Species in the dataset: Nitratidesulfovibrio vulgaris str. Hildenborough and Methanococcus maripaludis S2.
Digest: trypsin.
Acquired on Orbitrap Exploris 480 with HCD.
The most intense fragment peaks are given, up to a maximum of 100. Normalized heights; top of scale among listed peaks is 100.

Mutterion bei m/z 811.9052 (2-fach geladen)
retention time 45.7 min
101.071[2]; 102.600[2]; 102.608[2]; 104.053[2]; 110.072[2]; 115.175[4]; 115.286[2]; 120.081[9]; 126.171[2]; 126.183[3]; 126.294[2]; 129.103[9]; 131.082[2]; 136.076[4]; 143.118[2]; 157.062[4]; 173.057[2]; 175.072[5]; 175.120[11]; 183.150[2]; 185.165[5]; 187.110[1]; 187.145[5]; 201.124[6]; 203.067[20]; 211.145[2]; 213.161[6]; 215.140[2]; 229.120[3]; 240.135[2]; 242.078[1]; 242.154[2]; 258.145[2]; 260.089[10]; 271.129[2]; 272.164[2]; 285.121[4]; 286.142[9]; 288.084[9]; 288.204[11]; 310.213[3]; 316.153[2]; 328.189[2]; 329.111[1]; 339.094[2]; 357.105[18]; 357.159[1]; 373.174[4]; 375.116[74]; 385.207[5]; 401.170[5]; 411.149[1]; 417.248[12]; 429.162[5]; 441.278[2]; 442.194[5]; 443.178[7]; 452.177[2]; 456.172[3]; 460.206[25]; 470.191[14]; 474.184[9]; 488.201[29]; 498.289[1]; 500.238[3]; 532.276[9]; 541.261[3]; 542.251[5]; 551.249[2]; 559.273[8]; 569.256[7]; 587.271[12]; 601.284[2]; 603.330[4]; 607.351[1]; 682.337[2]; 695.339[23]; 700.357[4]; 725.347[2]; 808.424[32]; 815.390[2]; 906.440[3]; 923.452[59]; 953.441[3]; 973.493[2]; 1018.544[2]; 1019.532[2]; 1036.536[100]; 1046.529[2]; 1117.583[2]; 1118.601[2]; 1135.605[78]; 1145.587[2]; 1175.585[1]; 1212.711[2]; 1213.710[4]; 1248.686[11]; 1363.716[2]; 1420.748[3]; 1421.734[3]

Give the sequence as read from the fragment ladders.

The precursor at m/z 811.9052, charge 2+, has a neutral mass of 1621.796 Da.

y-ion series, C-terminus onward, starting at 19.018 (water plus a proton):
y1 175.120: +156.102 = R
y2 288.204: +113.084 = L/I
y3 417.248: +129.044 = E
y4 532.276: +115.028 = D
y5 695.339: +163.063 = Y
y6 808.424: +113.085 = L/I
y7 923.452: +115.028 = D
y8 1036.536: +113.084 = L/I
y9 1135.605: +99.069 = V
y10 1248.686: +113.081 = L/I
y11 1363.716: +115.030 = D
y12 1420.748: +57.032 = G
The gap from the last y ion to the whole peptide (MH+) is 202.06, which corresponds to possibly D + S

b-ion series, N-terminus onward, starting at 1.007 (a proton):
b2 203.067: +202.060 = possibly A + M, or C + V, or D + S
b3 260.089: +57.022 = G
b4 375.116: +115.027 = D
b5 488.201: +113.085 = L/I
b6 587.271: +99.070 = V
b7 700.357: +113.086 = L/I
b8 815.390: +115.033 = D

The steps fix [gap 202.060]GDLVLDLYDELR, where a mass stands for residues that they leave open. Each L may be isoleucine.

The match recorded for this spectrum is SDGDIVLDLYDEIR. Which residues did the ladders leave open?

SD weighs 202.059, for the gap of 202.060.
Peptide mass: 1621.784 Da (calculated).

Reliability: almost certain, 99%
Annotated peaks: 136.08 = imm(Y), 173.06 = DG internal, 175.07 = a2, 175.12 = y1, 185.17 = IV-CO internal, 201.12 = DI-CO internal, 203.07 = b2, 213.16 = IV internal, 229.12 = DI internal, 242.08 = b3-H2O, 260.09 = b3, 286.14 = GDI internal, 288.08 = DGD internal, 288.20 = y2, 328.19 = DIV internal, 357.11 = b4-H2O, 375.12 = b4, 401.17 = DGDI internal, 417.25 = y3, 460.21 = a5, 470.19 = b5-H2O, 488.20 = b5, 532.28 = y4, 559.27 = a6, 569.26 = b6-H2O, 587.27 = b6, 682.34 = b7-H2O, 695.34 = y5, 700.36 = b7, 808.42 = y6, 815.39 = b8, 923.45 = y7, 1036.54 = y8, 1135.61 = y9, 1248.69 = y10, 1363.72 = y11, 1420.75 = y12